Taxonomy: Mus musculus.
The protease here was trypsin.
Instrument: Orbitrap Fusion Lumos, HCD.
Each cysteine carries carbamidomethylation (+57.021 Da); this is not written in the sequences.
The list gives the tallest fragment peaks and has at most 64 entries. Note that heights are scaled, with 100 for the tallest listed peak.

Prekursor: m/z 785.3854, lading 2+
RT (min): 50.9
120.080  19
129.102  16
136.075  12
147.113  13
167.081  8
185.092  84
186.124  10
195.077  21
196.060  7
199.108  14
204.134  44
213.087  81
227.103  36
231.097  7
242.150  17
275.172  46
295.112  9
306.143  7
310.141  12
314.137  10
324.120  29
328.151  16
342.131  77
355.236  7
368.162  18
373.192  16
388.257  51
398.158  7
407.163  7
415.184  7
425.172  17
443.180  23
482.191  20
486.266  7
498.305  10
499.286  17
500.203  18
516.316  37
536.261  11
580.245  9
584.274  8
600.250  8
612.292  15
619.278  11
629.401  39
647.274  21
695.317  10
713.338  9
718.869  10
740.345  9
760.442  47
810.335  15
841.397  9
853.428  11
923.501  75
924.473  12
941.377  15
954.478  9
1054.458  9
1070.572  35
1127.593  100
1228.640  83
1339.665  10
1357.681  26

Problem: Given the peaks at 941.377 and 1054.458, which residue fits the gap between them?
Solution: The difference is 113.081, which corresponds to leucine or isoleucine (L/I), residue mass 113.084.

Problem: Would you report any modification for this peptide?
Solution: No reportable modification.

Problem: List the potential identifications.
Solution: DPETGFYMLQLAGK
ID confidence: very strong

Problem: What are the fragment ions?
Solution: [(147.113, "y1"), (204.134, "y2"), (275.172, "y3"), (388.257, "y4"), (516.316, "y5"), (629.401, "y6"), (760.442, "y7"), (923.501, "y8"), (1070.572, "y9"), (1127.593, "y10"), (1228.640, "y11"), (1357.681, "y12"), (213.087, "b2"), (342.131, "b3"), (443.180, "b4"), (500.203, "b5"), (647.274, "b6"), (810.335, "b7"), (941.377, "b8"), (1054.458, "b9"), (129.102, "y1-18"), (186.124, "y2-18"), (499.286, "y5-17"), (1339.665, "y12-18"), (718.869, "y13-18^2"), (195.077, "b2-18"), (324.120, "b3-18"), (425.172, "b4-18"), (482.191, "b5-18"), (185.092, "a2"), (314.137, "a3"), (415.184, "a4"), (619.278, "a6"), (199.108, "int PE-28"), (227.103, "int PE"), (231.097, "int ET"), (242.150, "int LQ"), (295.112, "int YM"), (310.141, "int PET-18"), (328.151, "int PET"), (355.236, "int LQL"), (368.162, "int GFY"), (373.192, "int MLQ"), (120.080, "F immonium"), (136.075, "Y immonium")]